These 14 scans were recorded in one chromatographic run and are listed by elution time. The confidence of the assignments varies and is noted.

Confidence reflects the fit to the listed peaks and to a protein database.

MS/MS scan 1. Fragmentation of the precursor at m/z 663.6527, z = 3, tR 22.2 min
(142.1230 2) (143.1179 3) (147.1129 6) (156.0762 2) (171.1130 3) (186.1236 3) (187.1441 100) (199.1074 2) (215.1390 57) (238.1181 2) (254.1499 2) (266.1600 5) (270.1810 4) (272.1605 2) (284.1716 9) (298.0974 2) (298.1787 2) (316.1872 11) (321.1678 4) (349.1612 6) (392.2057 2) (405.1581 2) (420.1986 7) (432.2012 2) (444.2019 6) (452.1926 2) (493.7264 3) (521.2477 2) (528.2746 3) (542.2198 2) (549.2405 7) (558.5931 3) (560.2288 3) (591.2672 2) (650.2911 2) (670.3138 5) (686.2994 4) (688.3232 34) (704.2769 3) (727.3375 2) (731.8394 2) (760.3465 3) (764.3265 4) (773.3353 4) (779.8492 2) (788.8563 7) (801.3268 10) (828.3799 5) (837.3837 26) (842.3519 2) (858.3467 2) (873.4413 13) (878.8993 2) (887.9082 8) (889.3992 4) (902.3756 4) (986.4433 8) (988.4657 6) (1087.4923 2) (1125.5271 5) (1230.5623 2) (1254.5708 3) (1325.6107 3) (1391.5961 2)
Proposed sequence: TLTPGGHAEHDGKPFC[Carbamidomethyl]HK
Assignment confidence: confident, 99%
Chemical formula: C86H129N27O26S; Error: +2.0 ppm
Annotated peaks: {"147.1129": "y1", "171.1130": "internal-TP-CO", "186.1236": "internal-GK", "187.1441": "a2", "199.1074": "internal-TP", "215.1390": "b2", "266.1600": "y2-H2O", "284.1716": "y2", "298.0974": "internal-C[Carbamidomethyl]H", "298.1787": "b3-H2O", "316.1872": "b3", "349.1612": "internal-PGGH", "405.1581": "internal-PFC[Carbamidomethyl]", "420.1986": "internal-PGGHA", "444.2019": "y3", "542.2198": "internal-PFC[Carbamidomethyl]H", "549.2405": "internal-PGGHAE", "558.5931": "y15^3+", "591.2672": "y4", "688.3232": "y5", "731.8394": "y12^2+", "760.3465": "y13^2+", "779.8492": "y14-H2O^2+", "788.8563": "y14^2+", "828.3799": "y15-H2O^2+", "837.3837": "y15^2+", "873.4413": "y7", "878.8993": "y16-H2O^2+", "887.9082": "y16^2+", "988.4657": "y8", "1125.5271": "y9", "1254.5708": "y10", "1325.6107": "y11"}

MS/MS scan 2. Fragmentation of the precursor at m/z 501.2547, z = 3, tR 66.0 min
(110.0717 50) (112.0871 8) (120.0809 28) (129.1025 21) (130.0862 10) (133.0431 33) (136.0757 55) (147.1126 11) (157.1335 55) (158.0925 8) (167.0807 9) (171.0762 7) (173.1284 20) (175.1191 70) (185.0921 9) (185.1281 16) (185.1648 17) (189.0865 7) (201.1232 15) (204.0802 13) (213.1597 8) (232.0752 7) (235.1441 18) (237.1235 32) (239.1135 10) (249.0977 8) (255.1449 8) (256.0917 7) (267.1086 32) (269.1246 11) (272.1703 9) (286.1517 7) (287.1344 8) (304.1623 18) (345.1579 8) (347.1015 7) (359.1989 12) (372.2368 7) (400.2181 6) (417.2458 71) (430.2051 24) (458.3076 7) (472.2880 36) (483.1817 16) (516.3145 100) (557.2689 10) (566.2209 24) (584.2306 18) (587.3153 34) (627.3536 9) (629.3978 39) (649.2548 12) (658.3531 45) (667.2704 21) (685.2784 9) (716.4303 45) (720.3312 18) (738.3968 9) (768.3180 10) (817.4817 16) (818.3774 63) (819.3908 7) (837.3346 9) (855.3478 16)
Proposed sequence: HESETTTSLVLER
Assignment confidence: confident, 99%
Chemical formula: C62H104N18O25; Error: +0.2 ppm
Annotated peaks: {"110.0717": "immonium H", "112.0871": "immonium R-NH3", "158.0925": "y1-NH3", "171.0762": "internal-TS-H2O", "173.1284": "internal-SL-CO", "175.1191": "y1", "185.1648": "internal-LV-CO", "189.0865": "internal-TS", "201.1232": "internal-SL", "213.1597": "internal-LV", "239.1135": "a2", "249.0977": "b2-H2O", "267.1086": "b2", "286.1517": "y2-H2O", "287.1344": "y2-NH3", "304.1623": "y2", "400.2181": "y3-NH3", "417.2458": "y3", "483.1817": "b4", "516.3145": "y4", "566.2209": "b5-H2O", "584.2306": "b5", "629.3978": "y5", "667.2704": "b6-H2O", "685.2784": "b6", "716.4303": "y6", "768.3180": "b7-H2O", "817.4817": "y7", "855.3478": "b8-H2O"}

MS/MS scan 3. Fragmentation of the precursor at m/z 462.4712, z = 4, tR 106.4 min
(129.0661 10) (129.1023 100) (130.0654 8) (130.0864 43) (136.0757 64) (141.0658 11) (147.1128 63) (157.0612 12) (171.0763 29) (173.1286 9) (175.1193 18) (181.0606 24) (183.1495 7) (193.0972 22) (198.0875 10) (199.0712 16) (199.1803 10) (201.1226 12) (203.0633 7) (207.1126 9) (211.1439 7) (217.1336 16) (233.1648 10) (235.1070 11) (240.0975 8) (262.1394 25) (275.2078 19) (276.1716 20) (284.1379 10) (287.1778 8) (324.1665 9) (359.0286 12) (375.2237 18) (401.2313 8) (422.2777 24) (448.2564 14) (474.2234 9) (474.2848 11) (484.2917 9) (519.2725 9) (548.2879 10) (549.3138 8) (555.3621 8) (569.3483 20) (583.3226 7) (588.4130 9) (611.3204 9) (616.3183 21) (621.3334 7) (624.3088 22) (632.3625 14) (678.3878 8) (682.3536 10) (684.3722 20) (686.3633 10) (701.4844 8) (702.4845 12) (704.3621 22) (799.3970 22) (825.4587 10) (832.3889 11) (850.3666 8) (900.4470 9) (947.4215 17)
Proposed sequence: ESDPFRGSATDDFFKK
Assignment confidence: fairly confident, 90%
Chemical formula: C82H119N21O28; Error: +1.3 ppm
Annotated peaks: {"129.1023": "y1-H2O", "130.0864": "y1-NH3", "147.1128": "y1", "199.0712": "b2-H2O", "275.2078": "y2", "401.2313": "internal-PFR", "422.2777": "y3", "569.3483": "y4", "616.3183": "internal-PFRGSA", "684.3722": "y5", "799.3970": "y6", "900.4470": "y7", "947.4215": "b9"}

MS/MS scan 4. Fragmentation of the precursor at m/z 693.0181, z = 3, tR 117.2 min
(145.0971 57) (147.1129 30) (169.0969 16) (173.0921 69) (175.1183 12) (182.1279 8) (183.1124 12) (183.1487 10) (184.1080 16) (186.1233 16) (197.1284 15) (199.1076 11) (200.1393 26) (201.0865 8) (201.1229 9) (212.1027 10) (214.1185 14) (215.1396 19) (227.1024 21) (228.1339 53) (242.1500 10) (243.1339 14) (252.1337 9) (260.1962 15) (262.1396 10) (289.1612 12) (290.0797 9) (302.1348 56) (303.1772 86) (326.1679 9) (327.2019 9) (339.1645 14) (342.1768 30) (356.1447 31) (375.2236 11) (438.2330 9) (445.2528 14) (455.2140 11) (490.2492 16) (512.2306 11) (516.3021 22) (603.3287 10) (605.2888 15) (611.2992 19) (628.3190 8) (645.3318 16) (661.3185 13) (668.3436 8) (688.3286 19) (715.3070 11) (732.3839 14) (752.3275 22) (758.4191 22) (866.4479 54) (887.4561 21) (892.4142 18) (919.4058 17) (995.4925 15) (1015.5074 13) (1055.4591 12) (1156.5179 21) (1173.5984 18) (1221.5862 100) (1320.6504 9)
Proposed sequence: TAELNVQVPEEPTHLDQR as its M+1 isotope
Assignment confidence: fairly confident, 90%
Chemical formula: C88H142N26O32
Annotated peaks: {"145.0971": "a2", "173.0921": "b2", "175.1183": "y1", "302.1348": "b3", "303.1772": "y2", "326.1679": "y5-NH3^2+", "327.2019": "internal-LNV", "342.1768": "internal-NVQ", "356.1447": "internal-PEE", "455.2140": "internal-VPEE", "512.2306": "b5-NH3", "611.2992": "y10^2+", "668.3436": "y5", "866.4479": "y7", "995.4925": "y8", "1221.5862": "y10", "1320.6504": "y11"}

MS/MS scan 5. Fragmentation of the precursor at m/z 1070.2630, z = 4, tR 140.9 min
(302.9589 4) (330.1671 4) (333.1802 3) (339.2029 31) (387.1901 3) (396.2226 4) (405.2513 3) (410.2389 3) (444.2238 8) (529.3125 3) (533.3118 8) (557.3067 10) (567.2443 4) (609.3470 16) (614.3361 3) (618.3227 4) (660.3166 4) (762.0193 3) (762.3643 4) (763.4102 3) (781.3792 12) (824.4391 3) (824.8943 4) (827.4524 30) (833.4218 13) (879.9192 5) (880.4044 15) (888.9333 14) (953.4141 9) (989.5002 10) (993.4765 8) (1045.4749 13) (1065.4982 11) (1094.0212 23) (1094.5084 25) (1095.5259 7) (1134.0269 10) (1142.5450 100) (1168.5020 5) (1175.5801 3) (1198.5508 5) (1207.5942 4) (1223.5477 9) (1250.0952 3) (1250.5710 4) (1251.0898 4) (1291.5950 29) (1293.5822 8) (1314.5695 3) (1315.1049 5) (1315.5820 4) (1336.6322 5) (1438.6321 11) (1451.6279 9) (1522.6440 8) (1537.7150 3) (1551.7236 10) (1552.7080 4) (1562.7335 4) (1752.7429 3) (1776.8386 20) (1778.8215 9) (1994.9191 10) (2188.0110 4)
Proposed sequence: AFPQLGGRPGPEGEGSLESQPPPLQTQAC[Carbamidomethyl]PESSC[Carbamidomethyl]LREGEK
Assignment confidence: fairly confident, 90%
Chemical formula: C180H285N53O64S2; Error: +2.6 ppm
Annotated peaks: {"330.1671": "internal-SLE", "333.1802": "y3", "339.2029": "internal-PQL", "387.1901": "internal-EGSL", "396.2226": "internal-PQLG", "405.2513": "internal-PPPL", "444.2238": "b4", "529.3125": "a5", "533.3118": "internal-PPPLQ", "557.3067": "b5", "567.2443": "internal-PGPEGE", "609.3470": "internal-PQLGGR", "614.3361": "b6", "618.3227": "y5", "762.0193": "y20^3+", "827.4524": "b8", "1045.4749": "y18^2+", "1065.4982": "y9", "1094.0212": "y19^2+", "1134.0269": "y20-NH3^2+", "1142.5450": "y20^2+", "1250.0952": "y22^2+", "1291.5950": "y11", "1451.6279": "y12", "1522.6440": "y13", "1537.7150": "b16", "1994.9191": "b20"}

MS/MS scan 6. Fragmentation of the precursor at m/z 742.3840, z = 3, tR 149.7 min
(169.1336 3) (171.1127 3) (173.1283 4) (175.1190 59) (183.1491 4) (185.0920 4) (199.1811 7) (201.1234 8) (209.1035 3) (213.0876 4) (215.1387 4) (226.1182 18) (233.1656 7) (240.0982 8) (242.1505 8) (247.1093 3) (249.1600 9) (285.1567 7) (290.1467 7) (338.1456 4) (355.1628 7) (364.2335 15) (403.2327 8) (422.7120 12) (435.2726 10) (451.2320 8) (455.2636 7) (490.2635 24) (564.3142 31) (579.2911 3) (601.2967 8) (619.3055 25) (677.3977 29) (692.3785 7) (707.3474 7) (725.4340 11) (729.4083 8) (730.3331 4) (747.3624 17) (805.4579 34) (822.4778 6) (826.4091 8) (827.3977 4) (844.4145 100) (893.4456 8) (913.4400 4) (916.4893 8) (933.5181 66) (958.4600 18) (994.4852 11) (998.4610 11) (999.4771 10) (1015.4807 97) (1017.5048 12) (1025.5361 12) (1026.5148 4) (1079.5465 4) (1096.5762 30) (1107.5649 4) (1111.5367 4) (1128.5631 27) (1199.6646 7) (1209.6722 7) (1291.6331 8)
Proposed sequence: ILHAELQQYLGNPQESLDR as its M+1 isotope
Assignment confidence: fairly confident, 90%
Chemical formula: C97H154N28O32
Annotated peaks: {"171.1127": "internal-LG", "173.1283": "internal-SL-CO", "175.1190": "y1", "199.1811": "a2", "201.1234": "internal-SL", "209.1035": "internal-HA", "226.1182": "internal-PQ", "242.1505": "internal-LQ", "285.1567": "internal-LGN", "290.1467": "y2", "338.1456": "internal-HAE", "355.1628": "internal-PQE", "364.2335": "b3", "403.2327": "y3", "422.7120": "y7^2+", "435.2726": "b4", "451.2320": "internal-LHAE", "490.2635": "y4", "564.3142": "b5", "601.2967": "y5-H2O", "619.3055": "y5", "677.3977": "b6", "730.3331": "y6-NH3", "747.3624": "y6", "805.4579": "b7", "826.4091": "y7-H2O", "827.3977": "y7-NH3", "844.4145": "y7", "916.4893": "b8-NH3", "933.5181": "b8", "958.4600": "y8", "998.4610": "y9-NH3", "999.4771": "y17^2+", "1015.4807": "y9", "1079.5465": "b9-NH3", "1096.5762": "b9", "1111.5367": "y10-NH3", "1128.5631": "y10", "1209.6722": "b10", "1291.6331": "y11"}

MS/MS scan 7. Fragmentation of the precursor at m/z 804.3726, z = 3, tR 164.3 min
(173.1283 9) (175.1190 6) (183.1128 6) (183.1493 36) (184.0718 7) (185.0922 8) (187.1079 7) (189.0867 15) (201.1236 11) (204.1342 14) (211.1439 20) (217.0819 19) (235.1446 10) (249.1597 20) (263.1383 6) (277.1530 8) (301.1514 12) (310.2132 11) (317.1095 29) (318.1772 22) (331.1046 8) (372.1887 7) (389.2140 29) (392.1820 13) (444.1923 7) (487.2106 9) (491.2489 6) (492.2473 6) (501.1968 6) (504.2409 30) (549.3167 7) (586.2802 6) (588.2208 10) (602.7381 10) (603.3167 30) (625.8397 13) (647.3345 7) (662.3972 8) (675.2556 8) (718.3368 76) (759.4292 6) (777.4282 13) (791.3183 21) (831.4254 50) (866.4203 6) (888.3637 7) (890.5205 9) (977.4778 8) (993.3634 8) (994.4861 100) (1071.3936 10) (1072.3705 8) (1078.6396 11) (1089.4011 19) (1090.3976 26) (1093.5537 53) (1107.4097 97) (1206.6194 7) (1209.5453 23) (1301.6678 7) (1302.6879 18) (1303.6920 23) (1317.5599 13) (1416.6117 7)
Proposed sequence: GSGDPSSSSSSGNPLVYLDVDANGK as its M+1 isotope
Assignment confidence: fairly confident, 90%
Chemical formula: C99H156N28O42
Annotated peaks: {"183.1493": "internal-PL-CO", "184.0718": "b3-H2O", "185.0922": "internal-PS", "187.1079": "y2-NH3", "204.1342": "y2", "211.1439": "internal-PL", "235.1446": "internal-VY-CO", "249.1597": "internal-YL-CO", "263.1383": "internal-VY", "277.1530": "internal-YL", "301.1514": "y3-NH3", "310.2132": "internal-PLV", "317.1095": "b4", "318.1772": "y3", "372.1887": "y4-NH3", "389.2140": "y4", "392.1820": "internal-YLD", "487.2106": "y5-NH3", "491.2489": "internal-VYLD", "501.1968": "b6", "504.2409": "y5", "586.2802": "y6-NH3", "588.2208": "b7", "603.3167": "y6", "675.2556": "b8", "718.3368": "y7", "831.4254": "y8", "993.3634": "b12", "994.4861": "y9", "1089.4011": "b13-H2O", "1090.3976": "b13-NH3", "1093.5537": "y10", "1107.4097": "b13", "1206.6194": "y11", "1303.6920": "y12", "1317.5599": "b15", "1416.6117": "b16"}

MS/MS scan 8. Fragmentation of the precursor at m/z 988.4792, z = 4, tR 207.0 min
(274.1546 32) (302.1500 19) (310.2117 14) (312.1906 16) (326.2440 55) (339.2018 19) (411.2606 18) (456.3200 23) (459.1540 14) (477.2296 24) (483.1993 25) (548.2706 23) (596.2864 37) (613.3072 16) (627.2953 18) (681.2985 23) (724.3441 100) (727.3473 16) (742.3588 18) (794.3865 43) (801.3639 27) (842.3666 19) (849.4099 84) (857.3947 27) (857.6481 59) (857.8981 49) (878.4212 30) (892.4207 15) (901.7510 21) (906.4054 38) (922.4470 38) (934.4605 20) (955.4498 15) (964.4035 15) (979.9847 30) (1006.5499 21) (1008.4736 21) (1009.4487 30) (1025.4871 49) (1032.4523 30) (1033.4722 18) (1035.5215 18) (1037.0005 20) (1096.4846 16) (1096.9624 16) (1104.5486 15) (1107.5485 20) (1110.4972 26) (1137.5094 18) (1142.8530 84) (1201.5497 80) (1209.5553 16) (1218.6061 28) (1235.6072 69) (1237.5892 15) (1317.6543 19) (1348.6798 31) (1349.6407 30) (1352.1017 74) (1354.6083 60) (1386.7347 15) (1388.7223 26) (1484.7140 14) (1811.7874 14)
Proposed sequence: VLLPTPPC[Carbamidomethyl]GALQPGFPLQHDGERDPFTC[Carbamidomethyl]PGFASQDK as its M+1 isotope
Assignment confidence: tentative, 55%
Alternatives: VLLPTPPC[Carbamidomethyl]GALQ[Deamidated]PGFPLQHDGERDPFTC[Carbamidomethyl]PGFASQDK (doubtful, 30%)
Annotated peaks, assuming the first: {"302.1500": "internal-PGF", "312.1906": "internal-LPT", "326.2440": "b3", "339.2018": "internal-LQP", "477.2296": "y4", "483.1993": "internal-PPC[Carbamidomethyl]GA", "548.2706": "y5", "596.2864": "internal-PPC[Carbamidomethyl]GAL", "627.2953": "internal-PC[Carbamidomethyl]GALQ", "801.3639": "y21^3+", "849.4099": "y8", "901.7510": "y24^3+", "906.4054": "y16^2+", "1006.5499": "b10", "1009.4487": "y9", "1032.4523": "y18^2+", "1096.4846": "y19^2+", "1110.4972": "y10", "1142.8530": "y31^3+", "1201.5497": "y21^2+", "1352.1017": "y24^2+", "1354.6083": "y12", "1811.7874": "y16"}

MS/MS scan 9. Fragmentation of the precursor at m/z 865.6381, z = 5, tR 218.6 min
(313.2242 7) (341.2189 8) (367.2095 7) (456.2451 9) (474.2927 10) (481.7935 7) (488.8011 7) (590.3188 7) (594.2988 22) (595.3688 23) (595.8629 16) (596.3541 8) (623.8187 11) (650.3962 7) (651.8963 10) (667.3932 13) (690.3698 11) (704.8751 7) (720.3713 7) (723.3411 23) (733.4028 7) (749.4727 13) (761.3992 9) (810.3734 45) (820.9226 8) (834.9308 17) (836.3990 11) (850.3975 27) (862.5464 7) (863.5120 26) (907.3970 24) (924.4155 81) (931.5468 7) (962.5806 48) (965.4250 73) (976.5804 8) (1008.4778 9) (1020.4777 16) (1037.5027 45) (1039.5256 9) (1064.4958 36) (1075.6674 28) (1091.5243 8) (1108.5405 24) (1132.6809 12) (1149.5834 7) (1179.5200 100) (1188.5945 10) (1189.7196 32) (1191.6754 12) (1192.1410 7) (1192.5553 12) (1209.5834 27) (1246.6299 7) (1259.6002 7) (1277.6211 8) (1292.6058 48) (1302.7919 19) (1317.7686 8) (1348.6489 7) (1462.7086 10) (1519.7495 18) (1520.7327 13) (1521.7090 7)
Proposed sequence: RAALPSHVVTM[Oxidation]LDNFPTNLHPMSQLSAAVTALNSESNFAR
Assignment confidence: fairly confident, 90%
Chemical formula: C187H299N55O59S2; Error: +0.3 ppm
Annotated peaks: {"367.2095": "b7^2+", "590.3188": "b11^2+", "594.2988": "y5", "596.3541": "b6", "723.3411": "y6", "733.4028": "b7", "761.3992": "b14^2+", "810.3734": "y7", "834.9308": "b15^2+", "907.3970": "y8-NH3", "924.4155": "y8", "931.5468": "b9", "1020.4777": "y9-NH3", "1037.5027": "y9", "1108.5405": "y10", "1192.5553": "y11-NH3", "1209.5834": "y11", "1519.7495": "y15-H2O", "1520.7327": "y15-NH3"}

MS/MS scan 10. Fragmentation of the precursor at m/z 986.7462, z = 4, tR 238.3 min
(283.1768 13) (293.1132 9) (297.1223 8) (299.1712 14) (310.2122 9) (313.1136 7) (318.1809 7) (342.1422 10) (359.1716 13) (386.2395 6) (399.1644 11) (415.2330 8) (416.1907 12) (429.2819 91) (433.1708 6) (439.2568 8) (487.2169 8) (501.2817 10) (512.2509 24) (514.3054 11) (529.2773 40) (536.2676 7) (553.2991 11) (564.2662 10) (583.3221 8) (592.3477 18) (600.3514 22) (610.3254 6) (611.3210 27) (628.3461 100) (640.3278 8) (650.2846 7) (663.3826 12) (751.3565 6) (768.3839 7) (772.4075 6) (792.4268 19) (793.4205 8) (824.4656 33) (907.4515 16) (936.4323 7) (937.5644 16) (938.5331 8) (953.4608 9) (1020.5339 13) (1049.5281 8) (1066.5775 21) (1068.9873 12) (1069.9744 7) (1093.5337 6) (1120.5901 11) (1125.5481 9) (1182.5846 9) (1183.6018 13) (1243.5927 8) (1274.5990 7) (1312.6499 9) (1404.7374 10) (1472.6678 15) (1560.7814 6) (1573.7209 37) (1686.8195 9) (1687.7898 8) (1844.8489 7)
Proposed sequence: NPFGLVPVLENSQGQLIYESAITC[Carbamidomethyl]EYLDEAYPGKK as its M+1 isotope
Assignment confidence: fairly confident, 90%
Chemical formula: C178H272N42O57S
Annotated peaks: {"283.1768": "internal-PGK", "293.1132": "internal-YE", "299.1712": "internal-GQL", "310.2122": "internal-LVP", "318.1809": "internal-FGL", "342.1422": "b3-NH3", "359.1716": "b3", "399.1644": "b4-NH3", "415.2330": "internal-PFGL", "416.1907": "b4", "429.2819": "y4", "439.2568": "internal-PVLE", "501.2817": "a5", "512.2509": "b5-NH3", "514.3054": "internal-PFGLV", "529.2773": "b5", "553.2991": "internal-PVLEN", "592.3477": "y5", "600.3514": "a6", "610.3254": "b6-H2O", "611.3210": "b6-NH3", "628.3461": "b6", "640.3278": "internal-PVLENS", "663.3826": "y6", "792.4268": "y7", "824.4656": "b8", "907.4515": "y8", "937.5644": "b9", "1020.5339": "y9", "1066.5775": "b10", "1068.9873": "y18^2+", "1125.5481": "y19^2+", "1183.6018": "y10", "1274.5990": "y22^2+", "1312.6499": "y11", "1472.6678": "y12", "1573.7209": "y13", "1686.8195": "y14", "1844.8489": "y16"}

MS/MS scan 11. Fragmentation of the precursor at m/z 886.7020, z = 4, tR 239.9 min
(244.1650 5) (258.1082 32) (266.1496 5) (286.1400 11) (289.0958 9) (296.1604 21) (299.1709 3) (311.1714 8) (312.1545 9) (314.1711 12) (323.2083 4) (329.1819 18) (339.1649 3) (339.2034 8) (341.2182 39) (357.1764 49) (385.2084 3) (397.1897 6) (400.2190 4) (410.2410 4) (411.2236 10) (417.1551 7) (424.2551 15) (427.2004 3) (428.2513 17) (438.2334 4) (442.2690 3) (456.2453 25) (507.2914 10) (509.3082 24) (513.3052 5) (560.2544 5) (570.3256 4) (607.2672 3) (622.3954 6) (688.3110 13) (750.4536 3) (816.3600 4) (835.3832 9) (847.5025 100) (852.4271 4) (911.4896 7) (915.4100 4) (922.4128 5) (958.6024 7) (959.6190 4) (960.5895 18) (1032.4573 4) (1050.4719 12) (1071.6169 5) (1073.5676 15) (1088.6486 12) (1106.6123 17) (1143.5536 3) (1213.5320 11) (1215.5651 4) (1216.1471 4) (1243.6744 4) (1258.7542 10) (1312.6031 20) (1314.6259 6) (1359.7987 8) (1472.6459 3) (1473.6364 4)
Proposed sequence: AGEVVPPAMYQFSQYVC[Carbamidomethyl]QQTGLQIPQLPAPPK as its M+1 isotope
Assignment confidence: fairly confident, 85%
Chemical formula: C161H248N40O46S2
Annotated peaks: {"244.1650": "y2", "258.1082": "b3", "266.1496": "internal-PPA", "286.1400": "internal-GEV", "289.0958": "internal-C[Carbamidomethyl]Q", "299.1709": "internal-GLQ", "323.2083": "y3-H2O", "329.1819": "a4", "339.1649": "b4-H2O", "339.2034": "internal-QIP", "341.2182": "y3", "357.1764": "b4", "385.2084": "internal-GEVV", "397.1897": "internal-PPAM", "400.2190": "internal-QTGL", "410.2410": "internal-QLPA", "417.1551": "internal-C[Carbamidomethyl]QQ", "424.2551": "y8^2+", "428.2513": "a5", "438.2334": "b5-H2O", "456.2453": "b5", "507.2914": "internal-PQLPA", "509.3082": "y5", "560.2544": "internal-PPAMY", "622.3954": "y6", "688.3110": "internal-PPAMYQ", "750.4536": "y7", "847.5025": "y8", "852.4271": "b9", "960.5895": "y9", "1071.6169": "y10-NH3", "1088.6486": "y10", "1143.5536": "b11", "1258.7542": "y12", "1359.7987": "y13"}

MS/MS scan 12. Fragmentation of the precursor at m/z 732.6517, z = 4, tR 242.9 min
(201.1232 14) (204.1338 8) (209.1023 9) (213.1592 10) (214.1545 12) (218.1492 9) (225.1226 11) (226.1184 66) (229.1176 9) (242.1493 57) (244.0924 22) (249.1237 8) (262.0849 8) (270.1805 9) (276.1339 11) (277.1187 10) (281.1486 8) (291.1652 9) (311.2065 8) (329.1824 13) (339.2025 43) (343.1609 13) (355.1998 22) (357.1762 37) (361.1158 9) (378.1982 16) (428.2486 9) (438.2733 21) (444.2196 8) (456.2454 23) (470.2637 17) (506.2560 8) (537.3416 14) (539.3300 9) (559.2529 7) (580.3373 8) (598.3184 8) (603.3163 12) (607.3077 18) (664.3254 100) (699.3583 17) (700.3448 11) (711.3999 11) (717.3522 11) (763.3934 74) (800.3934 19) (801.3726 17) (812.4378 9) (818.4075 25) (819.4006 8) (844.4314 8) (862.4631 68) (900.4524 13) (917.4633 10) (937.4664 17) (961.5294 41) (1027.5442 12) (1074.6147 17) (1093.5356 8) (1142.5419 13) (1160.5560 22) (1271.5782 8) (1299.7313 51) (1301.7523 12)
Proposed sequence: LQDVFNTVGADIIQLPQIVVVGTQSSGK as its M+1 isotope
Assignment confidence: leaning, 75%
Alternatives: LQDVFNTVGADIIQ[Deamidated]LPQIVVVGTQSSGK (doubtful, 15%)
Annotated peaks, assuming the first: {"201.1232": "internal-TV", "204.1338": "y2", "213.1592": "internal-IV", "214.1545": "a2", "225.1226": "b2-NH3", "226.1184": "internal-PQ", "229.1176": "internal-DI", "242.1493": "b2", "244.0924": "internal-QD", "291.1652": "y3", "329.1824": "a3", "339.2025": "internal-QLP", "343.1609": "internal-QDV", "357.1762": "b3", "378.1982": "y4", "428.2486": "a4", "438.2733": "internal-PQIV", "456.2454": "b4", "470.2637": "internal-DIIQ", "506.2560": "y5", "537.3416": "internal-PQIVV", "603.3163": "b5", "607.3077": "y6", "664.3254": "y7", "717.3522": "b6", "763.3934": "y8", "800.3934": "b7-H2O", "801.3726": "b7-NH3", "818.4075": "b7", "862.4631": "y9", "900.4524": "b8-NH3", "917.4633": "b8", "961.5294": "y10", "1074.6147": "y11", "1142.5419": "b11-H2O", "1160.5560": "b11", "1299.7313": "y13"}

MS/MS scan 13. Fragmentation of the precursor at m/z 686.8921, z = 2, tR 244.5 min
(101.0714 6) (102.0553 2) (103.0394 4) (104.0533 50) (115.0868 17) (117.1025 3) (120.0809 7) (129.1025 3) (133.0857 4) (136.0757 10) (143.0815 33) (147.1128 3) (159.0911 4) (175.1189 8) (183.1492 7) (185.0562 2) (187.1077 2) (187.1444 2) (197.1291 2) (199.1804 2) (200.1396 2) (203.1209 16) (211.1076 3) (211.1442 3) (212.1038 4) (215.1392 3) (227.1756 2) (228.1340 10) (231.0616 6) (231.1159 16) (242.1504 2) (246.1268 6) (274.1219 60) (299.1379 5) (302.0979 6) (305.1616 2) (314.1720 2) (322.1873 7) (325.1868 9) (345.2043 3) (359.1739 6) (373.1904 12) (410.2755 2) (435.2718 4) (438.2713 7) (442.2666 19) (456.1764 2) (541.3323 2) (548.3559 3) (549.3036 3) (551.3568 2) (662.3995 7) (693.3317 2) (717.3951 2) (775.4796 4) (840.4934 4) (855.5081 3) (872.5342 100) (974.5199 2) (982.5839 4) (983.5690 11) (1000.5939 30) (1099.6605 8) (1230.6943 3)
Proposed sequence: [Carbamyl]-VMVQPINLIFR
Assignment confidence: confident, 99%
Chemical formula: C63H105N17O15S; Error: -0.0 ppm
Annotated peaks: {"101.0714": "immonium Q", "104.0533": "immonium M", "115.0868": "a1", "120.0809": "immonium F", "143.0815": "b1", "175.1189": "y1", "183.1492": "internal-PI-CO", "199.1804": "internal-LI-CO", "200.1396": "internal-VQ-CO", "203.1209": "internal-MV-CO", "211.1442": "internal-PI", "227.1756": "internal-LI", "228.1340": "internal-VQ", "231.1159": "internal-MV", "246.1268": "a2", "274.1219": "b2", "305.1616": "y2-NH3", "322.1873": "y2", "325.1868": "internal-VQP", "359.1739": "internal-MVQ", "373.1904": "b3", "435.2718": "y3", "438.2713": "internal-VQPI", "548.3559": "y4", "551.3568": "internal-PINLI", "662.3995": "y5", "775.4796": "y6", "855.5081": "y7-NH3", "872.5342": "y7", "983.5690": "y8-NH3", "1000.5939": "y8", "1099.6605": "y9", "1230.6943": "y10"}

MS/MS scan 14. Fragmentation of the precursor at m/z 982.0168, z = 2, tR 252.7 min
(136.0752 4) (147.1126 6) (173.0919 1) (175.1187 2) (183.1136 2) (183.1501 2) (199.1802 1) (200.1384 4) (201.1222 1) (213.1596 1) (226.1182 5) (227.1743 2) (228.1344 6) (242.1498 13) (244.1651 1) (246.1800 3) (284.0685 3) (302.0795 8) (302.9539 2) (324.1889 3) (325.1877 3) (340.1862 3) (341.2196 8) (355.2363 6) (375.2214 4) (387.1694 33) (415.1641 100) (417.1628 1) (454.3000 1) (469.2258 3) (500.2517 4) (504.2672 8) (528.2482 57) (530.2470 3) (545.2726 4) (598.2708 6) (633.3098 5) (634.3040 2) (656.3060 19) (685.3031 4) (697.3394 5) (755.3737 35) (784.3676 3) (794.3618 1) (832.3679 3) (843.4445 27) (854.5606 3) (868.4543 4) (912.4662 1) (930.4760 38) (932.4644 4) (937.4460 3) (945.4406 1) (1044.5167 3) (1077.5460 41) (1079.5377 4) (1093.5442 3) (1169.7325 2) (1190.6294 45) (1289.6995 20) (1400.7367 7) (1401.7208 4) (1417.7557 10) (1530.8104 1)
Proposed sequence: C[Carbamidomethyl]SALLQVIFSPLEEEVK as its M+1 isotope
Assignment confidence: fairly confident, 90%
Chemical formula: C88H144N20O28S
Annotated peaks: {"147.1126": "y1", "199.1802": "internal-LL-CO", "200.1384": "internal-QV-CO", "213.1596": "internal-VI", "227.1743": "internal-LL", "228.1344": "internal-QV", "242.1498": "internal-LQ", "246.1800": "y2", "340.1862": "internal-PLE", "341.2196": "internal-LQV", "355.2363": "internal-LLQ", "375.2214": "y3", "454.3000": "internal-LLQV", "469.2258": "internal-PLEE", "504.2672": "y4", "545.2726": "b5", "598.2708": "internal-PLEEE", "633.3098": "y5", "656.3060": "b6-NH3", "697.3394": "internal-PLEEEV", "755.3737": "b7-NH3", "843.4445": "y7", "868.4543": "b8-NH3", "912.4662": "y8-H2O", "930.4760": "y8", "1077.5460": "y9", "1190.6294": "y10", "1289.6995": "y11", "1400.7367": "y12-NH3", "1417.7557": "y12"}

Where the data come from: Organism(s): Homo sapiens. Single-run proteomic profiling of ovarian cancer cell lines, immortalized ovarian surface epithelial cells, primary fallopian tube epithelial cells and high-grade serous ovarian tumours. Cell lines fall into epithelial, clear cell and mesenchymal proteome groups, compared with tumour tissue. Conditions of this sample: material: cell line; strain: OVSAHO. The digest was prepared with trypsin. Fragmentation mode: HCD.